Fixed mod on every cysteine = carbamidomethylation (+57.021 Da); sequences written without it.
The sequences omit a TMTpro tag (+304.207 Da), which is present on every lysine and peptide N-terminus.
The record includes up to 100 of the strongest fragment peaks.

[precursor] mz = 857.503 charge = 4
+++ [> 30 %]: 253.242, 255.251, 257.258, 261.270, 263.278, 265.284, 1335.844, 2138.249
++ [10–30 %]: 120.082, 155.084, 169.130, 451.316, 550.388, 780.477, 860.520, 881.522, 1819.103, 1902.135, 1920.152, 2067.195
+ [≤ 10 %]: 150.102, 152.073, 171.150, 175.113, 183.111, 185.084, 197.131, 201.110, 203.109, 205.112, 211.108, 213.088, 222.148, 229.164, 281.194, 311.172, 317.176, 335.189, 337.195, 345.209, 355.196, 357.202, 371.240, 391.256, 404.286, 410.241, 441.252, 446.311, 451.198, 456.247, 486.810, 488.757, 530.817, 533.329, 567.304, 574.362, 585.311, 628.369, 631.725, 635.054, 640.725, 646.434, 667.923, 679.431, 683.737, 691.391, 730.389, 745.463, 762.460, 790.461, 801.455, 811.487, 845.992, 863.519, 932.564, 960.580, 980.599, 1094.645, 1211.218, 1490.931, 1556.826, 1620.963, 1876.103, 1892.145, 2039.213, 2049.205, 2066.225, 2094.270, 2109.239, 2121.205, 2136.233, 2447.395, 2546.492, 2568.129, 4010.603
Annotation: y1 +K (451.32), y2 +V (550.39), y3 +E (679.43), y4 +T (780.48), y5 +T (881.52), y6 +V (980.60), b1 +V (404.29), b2 +E (533.33), b4 +TG (691.39), b5 +V (790.46), b7 +LK (1335.84), b9(2+) +PG (745.46), b10 +M (1620.96), b11(2+) +V (860.52), b12 +V (1819.10), b13 +T (1920.15), b13(2+) (960.58), b14 +F (2067.20), b15 +A (2138.25), b18 +P(+15.99)VN(-17.03) (2447.40), b19 +V (2546.49), y4-H2O (762.46), y5-H2O (863.52), b13-H2O (1902.14), b14-H2O (2049.21), b15-NH3 (2121.21), a13 (1892.15), a14 (2039.21), imm F (120.08)
Candidate: VETGVLKPGMVVTFAP(+15.99)VN(-17.03)VTTEVK
Probability: 75%
Other candidates: none

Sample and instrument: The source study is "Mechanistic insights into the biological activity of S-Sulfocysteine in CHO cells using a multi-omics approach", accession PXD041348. The sample was obtained from Cricetulus griseus. Sample conditions: run type: fraction series; strain: CHO-K1 GS; material: cells; extract: tryptic peptides, high pH reversed-phase fraction; fraction: fraction 4. Digestion: trypsin. The instrument was timsTOF Pro.